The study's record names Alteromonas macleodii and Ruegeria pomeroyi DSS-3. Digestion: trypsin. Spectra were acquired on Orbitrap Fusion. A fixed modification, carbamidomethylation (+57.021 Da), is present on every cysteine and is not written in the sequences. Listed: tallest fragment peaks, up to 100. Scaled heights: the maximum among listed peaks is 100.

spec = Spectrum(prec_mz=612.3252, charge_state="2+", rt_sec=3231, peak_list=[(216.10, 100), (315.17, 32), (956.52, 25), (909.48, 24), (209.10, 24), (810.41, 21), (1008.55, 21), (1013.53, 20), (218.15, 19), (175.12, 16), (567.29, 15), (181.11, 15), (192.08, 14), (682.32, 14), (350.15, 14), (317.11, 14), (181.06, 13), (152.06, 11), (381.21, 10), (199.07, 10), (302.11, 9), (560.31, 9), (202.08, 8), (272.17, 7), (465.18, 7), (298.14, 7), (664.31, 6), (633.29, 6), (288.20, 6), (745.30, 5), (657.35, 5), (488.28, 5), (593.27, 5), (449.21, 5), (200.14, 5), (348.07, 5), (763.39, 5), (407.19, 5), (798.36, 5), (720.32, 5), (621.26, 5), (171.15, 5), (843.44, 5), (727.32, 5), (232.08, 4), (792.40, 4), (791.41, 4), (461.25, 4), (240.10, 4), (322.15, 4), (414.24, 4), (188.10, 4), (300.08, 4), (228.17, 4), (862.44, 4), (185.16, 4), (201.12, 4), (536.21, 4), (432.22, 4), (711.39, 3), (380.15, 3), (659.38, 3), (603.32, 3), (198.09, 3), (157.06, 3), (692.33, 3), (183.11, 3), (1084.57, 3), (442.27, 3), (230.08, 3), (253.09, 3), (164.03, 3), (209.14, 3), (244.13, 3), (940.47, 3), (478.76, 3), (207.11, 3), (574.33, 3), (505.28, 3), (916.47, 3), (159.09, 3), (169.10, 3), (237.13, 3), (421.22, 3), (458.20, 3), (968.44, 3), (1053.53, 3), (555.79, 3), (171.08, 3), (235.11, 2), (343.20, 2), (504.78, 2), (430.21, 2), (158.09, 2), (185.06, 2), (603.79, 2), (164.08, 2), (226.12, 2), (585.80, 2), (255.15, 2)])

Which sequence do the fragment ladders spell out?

Charge 2+ and m/z 612.3252 put the neutral mass of the precursor at 1222.636 Da.

y fragments, read from the C-terminus, starting with one water and one proton (19.018):
y2 218.15: +199.13 = a gap that may be A + K (this step gives no order)
y3 381.21: +163.06 = Y
y4 567.29: +186.08 = W
y5 682.32: +115.03 = D
y6 810.41: +128.09 = K
y7 909.48: +99.07 = V
y8 1008.55: +99.07 = V
MH+ exceeds the last y ion by 215.09, corresponding to a gap that may be N + T, or Q + S (this step gives no order)

Beginning at a proton (1.007), read the b ions from the N-terminus:
b2 216.10: +215.09 = a gap that may be N + T, or Q + S (this step gives no order)
b3 315.17: +99.07 = V
b4 414.24: +99.07 = V
b6 657.35: +243.11 = a gap that may be D + K, or G + W (this step gives no order)
b7 843.44: +186.09 = W
From the last b ion to the whole peptide (MH+ - H2O): 362.19 = residues left unassigned

Result: [215.09 Da]VVKDWY[199.13 Da], incomplete where a mass is shown.

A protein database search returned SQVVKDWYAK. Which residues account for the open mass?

215.09 = SQ (calculated 215.091)
199.13 = AK (calculated 199.132)
The peptide's calculated mass is 1222.635 Da.

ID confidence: 99%
Annotated peaks: [(159.09, "imm(W)"), (188.10, "a2"), (198.09, "b2-H2O"), (199.07, "b2-NH3"), (200.14, "y2-H2O"), (201.12, "y2-NH3"), (207.11, "YA-CO internal"), (216.10, "b2"), (218.15, "y2"), (228.17, "VK internal"), (235.11, "YA internal"), (244.13, "KD internal"), (298.14, "b3-NH3"), (302.11, "DW internal"), (315.17, "b3"), (343.20, "VKD internal"), (381.21, "y3"), (414.24, "b4"), (430.21, "KDW internal"), (442.27, "VVKD internal"), (465.18, "DWY internal"), (504.78, "y8^2+"), (505.28, "y8^2+ 13C"), (536.21, "DWYA internal"), (567.29, "y4"), (593.27, "KDWY internal"), (603.32, "precursor-H2O^2+"), (657.35, "b6"), (664.31, "y5-H2O"), (682.32, "y5"), (792.40, "y6-H2O"), (810.41, "y6"), (843.44, "b7"), (909.48, "y7"), (1008.55, "y8")]
Probably mixed in: QQTFSPEMEK (2+, m/z 612.78): y3 407.19, y5 633.29, y6 720.32, y8 968.44